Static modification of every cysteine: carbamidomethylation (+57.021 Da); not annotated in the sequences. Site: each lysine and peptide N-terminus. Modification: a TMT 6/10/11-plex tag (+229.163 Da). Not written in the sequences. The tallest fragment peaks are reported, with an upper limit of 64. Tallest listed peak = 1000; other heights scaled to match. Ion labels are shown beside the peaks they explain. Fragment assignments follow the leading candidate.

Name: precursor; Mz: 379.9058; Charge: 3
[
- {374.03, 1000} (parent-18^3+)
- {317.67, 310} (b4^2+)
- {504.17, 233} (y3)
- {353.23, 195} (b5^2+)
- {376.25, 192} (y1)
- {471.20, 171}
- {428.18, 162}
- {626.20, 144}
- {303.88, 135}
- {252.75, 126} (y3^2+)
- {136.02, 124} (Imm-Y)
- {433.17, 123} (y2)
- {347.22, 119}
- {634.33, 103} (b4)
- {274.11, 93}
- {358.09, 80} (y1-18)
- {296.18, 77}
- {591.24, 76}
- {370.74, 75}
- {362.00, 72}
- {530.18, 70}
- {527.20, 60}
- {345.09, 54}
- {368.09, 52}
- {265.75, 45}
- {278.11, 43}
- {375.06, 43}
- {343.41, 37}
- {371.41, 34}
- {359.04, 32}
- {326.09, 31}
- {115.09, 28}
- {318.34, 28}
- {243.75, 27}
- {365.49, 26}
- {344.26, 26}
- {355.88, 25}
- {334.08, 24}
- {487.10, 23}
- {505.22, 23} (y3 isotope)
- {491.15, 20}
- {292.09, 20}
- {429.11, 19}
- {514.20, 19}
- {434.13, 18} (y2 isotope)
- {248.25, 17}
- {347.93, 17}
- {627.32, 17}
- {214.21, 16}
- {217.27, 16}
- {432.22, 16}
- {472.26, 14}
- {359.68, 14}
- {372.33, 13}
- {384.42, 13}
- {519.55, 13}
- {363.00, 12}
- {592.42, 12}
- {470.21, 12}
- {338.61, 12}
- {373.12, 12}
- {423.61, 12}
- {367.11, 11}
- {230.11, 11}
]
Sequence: AYGLAGK
Certainty: weak, 60%
Observed mass: 1136.696 Da

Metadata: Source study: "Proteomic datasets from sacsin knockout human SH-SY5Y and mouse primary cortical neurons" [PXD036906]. Source organism: Mus musculus. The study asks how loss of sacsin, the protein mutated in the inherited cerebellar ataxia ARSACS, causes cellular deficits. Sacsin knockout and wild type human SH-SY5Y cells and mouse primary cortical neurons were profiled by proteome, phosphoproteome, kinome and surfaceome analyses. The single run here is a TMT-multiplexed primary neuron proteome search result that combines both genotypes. Proteins were digested with trypsin. Fragmentation used: CID. MS2 resolution: low (0.5 m/z tolerance).